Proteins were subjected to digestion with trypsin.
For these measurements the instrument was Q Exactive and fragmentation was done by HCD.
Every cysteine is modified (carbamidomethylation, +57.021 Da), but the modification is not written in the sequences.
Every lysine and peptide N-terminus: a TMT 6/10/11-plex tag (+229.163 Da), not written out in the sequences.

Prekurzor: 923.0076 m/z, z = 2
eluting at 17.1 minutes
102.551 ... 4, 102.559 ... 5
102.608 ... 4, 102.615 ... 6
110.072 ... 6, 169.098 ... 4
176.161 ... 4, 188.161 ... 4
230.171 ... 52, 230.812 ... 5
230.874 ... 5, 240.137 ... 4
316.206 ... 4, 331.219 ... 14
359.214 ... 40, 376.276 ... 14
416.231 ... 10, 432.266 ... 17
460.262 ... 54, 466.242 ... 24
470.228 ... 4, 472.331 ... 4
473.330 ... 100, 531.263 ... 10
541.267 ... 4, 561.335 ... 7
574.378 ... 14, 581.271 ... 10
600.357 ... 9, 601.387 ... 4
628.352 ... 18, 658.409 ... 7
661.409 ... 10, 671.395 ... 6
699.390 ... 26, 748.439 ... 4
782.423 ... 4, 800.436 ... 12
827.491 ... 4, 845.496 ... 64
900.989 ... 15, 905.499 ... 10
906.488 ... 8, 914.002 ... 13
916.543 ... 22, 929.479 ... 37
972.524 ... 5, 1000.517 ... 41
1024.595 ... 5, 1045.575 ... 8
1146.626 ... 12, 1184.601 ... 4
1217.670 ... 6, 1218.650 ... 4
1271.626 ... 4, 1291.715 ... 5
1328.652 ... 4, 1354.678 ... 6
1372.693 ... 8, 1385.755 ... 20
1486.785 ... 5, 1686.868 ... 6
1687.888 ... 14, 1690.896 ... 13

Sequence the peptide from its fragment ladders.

Precursor at m/z 923.0076 and 2+, hence neutral mass 1844.001 Da.

From a start of water plus a proton (19.018), the y ions read from the C-terminal end:
y1 376.276: +357.258 = K(+229.16)
y2 473.330: +97.054 = P
y3 574.378: +101.048 = T
y4 661.409: +87.031 = S
y5 748.439: +87.030 = S
y6 845.496: +97.057 = P
y8 1045.575: +200.079 = perhaps A + E (order unknown)
y9 1146.626: +101.051 = T
y10 1217.670: +71.044 = A
y12 1385.755: +168.085 = perhaps A + P (order unknown)
y13 1486.785: +101.030 = T
From the last y ion to the whole peptide (MH+): 358.22 = E with the terminal +229.16

b ions: N-terminus first, starting mass one proton (1.007):
b1 359.214: +358.207 = E with the terminal +229.16
b2 460.262: +101.048 = T
b4 628.352: +168.090 = perhaps A + P (order unknown)
b5 699.390: +71.038 = A
b6 800.436: +101.046 = T
b7 929.479: +129.043 = E
b8 1000.517: +71.038 = A
b10 1184.601: +184.084 = perhaps P + S (order unknown)
b11 1271.626: +87.025 = S
b12 1372.693: +101.067 = T
MH+ minus water minus the last b ion: 454.30 = perhaps K(+229.16) + P (order unknown)

Putting the steps together: ET[168.090]ATEAPSSTPK. This is not a full sequence.

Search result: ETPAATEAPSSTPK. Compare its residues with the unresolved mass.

PA weighs 168.090, for the gap of 168.090.
Its calculated mass is 1843.993 Da, and the precursor gives 1844.001.

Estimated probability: 99%
Labelled peaks: {"473.330": "y2+", "845.496": "y6+", "460.262": "b2+", "230.171": "intact tag", "1000.517": "b8+", "359.214": "b1+", "929.479": "b7+", "699.390": "b5+", "1385.755": "y12+", "628.352": "b4+", "432.266": "a2+", "331.219": "a1+", "574.378": "y3+", "376.276": "y1+", "914.002": "parent-H2O++", "1146.626": "y9+", "800.436": "b6+", "661.409": "y4+", "600.357": "a4+", "1372.693": "b12+", "1045.575": "y8+", "1217.670": "y10+", "1354.678": "b12-H2O+", "671.395": "a5+", "1486.785": "y13+", "972.524": "a8+", "1271.626": "b11+", "748.439": "y5+", "240.137": "PAA internal", "1184.601": "b10+", "470.228": "PAATE internal", "827.491": "y6-H2O+", "782.423": "b6-H2O+", "541.267": "PAATEA internal", "169.098": "PA internal"}